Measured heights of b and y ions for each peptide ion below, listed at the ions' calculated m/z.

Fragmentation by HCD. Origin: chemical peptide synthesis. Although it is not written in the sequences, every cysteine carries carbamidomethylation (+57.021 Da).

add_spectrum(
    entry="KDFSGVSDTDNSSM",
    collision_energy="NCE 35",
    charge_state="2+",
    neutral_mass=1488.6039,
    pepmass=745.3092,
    mass=[150.0583, 237.0903, 244.1292, 324.1224, 391.1976, 438.1653, 478.2296, 526.7302, 535.2511, 553.1923, 583.7516, 627.2676, 634.3195, 721.3515, 836.3785, 937.4261, 1052.4531, 1166.4960, 1253.5281],
    h=[999, 959, 350, 80, 300, 20, 230, 10, 140, 10, 20, 120, 739, 160, 280, 100, 320, 100, 60],
    assignment=["y(1)", "y(2)", "b(2)", "y(3)", "b(3)", "y(4)", "b(4)", "b(10)²⁺", "b(5)", "y(5)", "b(11)²⁺", "b(12)²⁺", "b(6)", "b(7)", "b(8)", "b(9)", "b(10)", "b(11)", "b(12)"]
)

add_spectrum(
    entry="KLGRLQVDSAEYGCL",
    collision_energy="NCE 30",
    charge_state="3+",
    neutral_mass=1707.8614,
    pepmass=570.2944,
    mass=[132.1019, 292.1326, 349.1540, 455.7771, 499.2931, 512.2173, 534.8116, 599.3329, 680.8646, 696.4515, 709.3754, 789.3907, 795.5200, 910.5469, 1068.6160, 1197.6586],
    h=[330, 250, 60, 40, 50, 30, 190, 999, 280, 20, 350, 180, 30, 30, 30, 70],
    assignment=["y(1)", "y(2)", "y(3)", "b(8)²⁺", "b(9)²⁺", "y(4)", "b(10)²⁺", "b(11)²⁺", "b(12)²⁺", "b(6)", "b(13)²⁺", "b(14)²⁺", "b(7)", "b(8)", "b(10)", "b(11)"]
)

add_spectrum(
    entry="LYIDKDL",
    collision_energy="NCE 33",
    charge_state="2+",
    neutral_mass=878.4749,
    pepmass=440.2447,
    mass=[132.1019, 277.1547, 375.2238, 490.2508, 603.3348, 748.3876, 766.3981],
    h=[75, 437, 837, 999, 949, 62, 400],
    assignment=["y(1)", "b(2)", "y(3)", "y(4)", "y(5)", "b(6)", "y(6)"]
)

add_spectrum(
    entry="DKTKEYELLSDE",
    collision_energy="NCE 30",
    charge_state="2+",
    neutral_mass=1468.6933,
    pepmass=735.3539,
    mass=[148.0604, 244.1292, 263.0874, 345.1768, 350.1194, 463.2035, 473.2718, 504.2558, 560.7979, 576.2875, 602.3144, 604.3139, 661.8273, 765.3777, 894.4203, 1007.5044, 1120.5885, 1207.6205],
    h=[899, 290, 999, 160, 899, 330, 120, 240, 360, 150, 270, 170, 529, 180, 410, 969, 869, 200],
    assignment=["y(1)", "b(2)", "y(2)", "b(3)", "y(3)", "y(4)", "b(4)", "b(8)²⁺", "b(9)²⁺", "y(5)", "b(5)", "b(10)²⁺", "b(11)²⁺", "b(6)", "b(7)", "b(8)", "b(9)", "b(10)"]
)

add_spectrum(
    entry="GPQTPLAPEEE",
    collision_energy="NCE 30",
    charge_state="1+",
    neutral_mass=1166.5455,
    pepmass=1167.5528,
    mass=[277.1030, 283.1401, 384.1878, 503.1984, 574.2355, 594.3246, 665.3617, 784.3723, 885.4200, 1020.4996],
    h=[60, 80, 300, 999, 350, 110, 619, 609, 90, 50],
    assignment=["y(2)", "b(3)", "b(4)", "y(4)", "y(5)", "b(6)", "b(7)", "y(7)", "y(8)", "b(10)"]
)

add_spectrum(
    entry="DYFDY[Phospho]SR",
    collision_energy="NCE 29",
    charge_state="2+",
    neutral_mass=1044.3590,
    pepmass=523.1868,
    mass=[175.1190, 262.1510, 279.0975, 384.1416, 505.1806, 620.2076, 767.2760],
    h=[30, 40, 180, 150, 180, 509, 999],
    assignment=["y(1)", "y(2)", "b(2)", "y(5)²⁺", "y(3)", "y(4)", "y(5)"]
)

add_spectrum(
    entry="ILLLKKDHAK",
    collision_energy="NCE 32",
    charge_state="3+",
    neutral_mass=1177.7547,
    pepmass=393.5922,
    mass=[147.1128, 218.1499, 227.1754, 355.2088, 363.7165, 420.2585, 470.2358, 476.8005, 533.3426, 598.3307, 726.4257, 839.5098],
    h=[230, 200, 819, 719, 280, 549, 430, 769, 529, 839, 999, 669],
    assignment=["y(1)", "y(2)", "b(2)", "y(3)", "y(6)²⁺", "y(7)²⁺", "y(4)", "y(8)²⁺", "y(9)²⁺", "y(5)", "y(6)", "y(7)"]
)

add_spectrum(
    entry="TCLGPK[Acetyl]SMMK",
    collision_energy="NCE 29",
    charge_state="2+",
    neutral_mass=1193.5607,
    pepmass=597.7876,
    mass=[147.1128, 262.0856, 278.1533, 375.1697, 382.1957, 409.1938, 410.7064, 432.1911, 467.2484, 496.2258, 547.2638, 666.3314, 763.3841, 820.4056, 933.4896, 1093.5203],
    h=[60, 699, 40, 90, 50, 30, 40, 40, 80, 110, 80, 20, 350, 999, 769, 20],
    assignment=["y(1)", "b(2)", "y(2)", "b(3)", "y(6)²⁺", "y(3)", "y(7)²⁺", "b(4)", "y(8)²⁺", "y(4)", "y(9)²⁺", "y(5)", "y(6)", "y(7)", "y(8)", "y(9)"]
)

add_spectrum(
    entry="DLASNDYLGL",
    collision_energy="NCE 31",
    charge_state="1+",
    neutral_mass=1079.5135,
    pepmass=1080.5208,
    mass=[229.1183, 300.1554, 387.1874, 501.2303, 616.2573, 779.3206],
    h=[999, 935, 128, 282, 794, 538],
    assignment=["b(2)", "b(3)", "b(4)", "b(5)", "b(6)", "b(7)"]
)

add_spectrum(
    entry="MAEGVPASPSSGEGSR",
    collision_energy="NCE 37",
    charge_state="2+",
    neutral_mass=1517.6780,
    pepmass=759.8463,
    mass=[175.1190, 203.0849, 319.1725, 332.1275, 388.6803, 389.1489, 505.2365, 516.2413, 592.2686, 679.3005, 776.3533, 863.3854, 934.4225, 1014.4561, 1031.4752, 1187.5651],
    h=[40, 120, 50, 40, 20, 100, 10, 20, 20, 20, 150, 100, 50, 50, 999, 30],
    assignment=["y(1)", "b(2)", "y(3)", "b(3)", "y(8)²⁺", "b(4)", "y(5)", "y(11)²⁺", "y(6)", "y(7)", "y(8)", "y(9)", "y(10)", "b(11)", "y(11)", "y(13)"]
)

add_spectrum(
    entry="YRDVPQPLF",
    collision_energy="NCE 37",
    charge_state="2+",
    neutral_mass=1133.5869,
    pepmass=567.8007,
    mass=[166.0863, 267.6372, 279.1703, 316.1635, 320.1717, 376.2231, 380.1928, 428.7192, 435.1987, 534.2671, 631.3198, 759.3784, 969.5153],
    h=[70, 10, 70, 150, 20, 100, 60, 40, 120, 410, 60, 999, 20],
    assignment=["y(1)", "b(4)²⁺", "y(2)", "b(5)²⁺", "b(2)", "y(3)", "b(6)²⁺", "b(7)²⁺", "b(3)", "b(4)", "b(5)", "b(6)", "b(8)"]
)

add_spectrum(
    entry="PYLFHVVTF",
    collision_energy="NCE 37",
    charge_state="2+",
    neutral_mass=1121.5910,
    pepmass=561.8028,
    mass=[166.0863, 261.1234, 267.1339, 329.6710, 366.2024, 374.2074, 379.2052, 428.7394, 521.2758, 602.3297, 658.3348, 757.4032, 856.4716, 862.4822, 1025.5455],
    h=[460, 400, 500, 999, 10, 380, 250, 20, 270, 50, 889, 220, 40, 10, 10],
    assignment=["y(1)", "b(2)", "y(2)", "b(5)²⁺", "y(3)", "b(3)", "b(6)²⁺", "b(7)²⁺", "b(4)", "y(5)", "b(5)", "b(6)", "b(7)", "y(7)", "y(8)"]
)